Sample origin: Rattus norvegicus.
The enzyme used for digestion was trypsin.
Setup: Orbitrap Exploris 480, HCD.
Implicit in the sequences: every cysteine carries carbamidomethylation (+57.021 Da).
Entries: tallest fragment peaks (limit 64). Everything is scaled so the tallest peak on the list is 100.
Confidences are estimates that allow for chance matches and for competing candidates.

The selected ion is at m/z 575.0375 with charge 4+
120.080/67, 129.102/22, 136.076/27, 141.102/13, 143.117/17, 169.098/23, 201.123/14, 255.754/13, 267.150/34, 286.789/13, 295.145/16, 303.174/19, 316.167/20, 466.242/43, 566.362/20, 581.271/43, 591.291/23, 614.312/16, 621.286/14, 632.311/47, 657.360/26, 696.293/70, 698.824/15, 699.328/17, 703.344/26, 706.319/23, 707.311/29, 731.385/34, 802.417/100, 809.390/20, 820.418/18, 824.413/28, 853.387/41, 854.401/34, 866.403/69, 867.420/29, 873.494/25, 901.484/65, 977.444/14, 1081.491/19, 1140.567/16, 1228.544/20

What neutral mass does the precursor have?
The value is 2296.121 Da, the product of (m/z − 1.00728) and 4.

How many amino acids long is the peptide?
Peptide length = 21 residues.

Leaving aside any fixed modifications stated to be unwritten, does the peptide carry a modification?
Modifications to report: none.

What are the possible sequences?
QRPYSVAVPAFSQGLDDYGAR
Est. probability: 98%

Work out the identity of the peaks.
120.08 immonium F, 136.08 immonium Y, 141.10 int. PA-CO, 169.10 int. PA, 303.17 y3, 316.17 int. PAF, 466.24 y4, 581.27 y5, 614.31 b5-H2O, 632.31 b5, 696.29 y6, 698.82 y13++, 699.33 y13++ M+1, 731.39 b6, 802.42 b7, 809.39 y7, 824.41 y16-H2O++, 866.40 y8, 873.49 a8, 901.48 b8, 977.44 y9-NH3, 1081.49 y10, 1228.54 y11

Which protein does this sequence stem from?
BAR/IMD domain-containing adapter protein 2 (Baiap2, Q6GMN2), residues 489 to 509.

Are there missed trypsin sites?
Missed cleavages: none.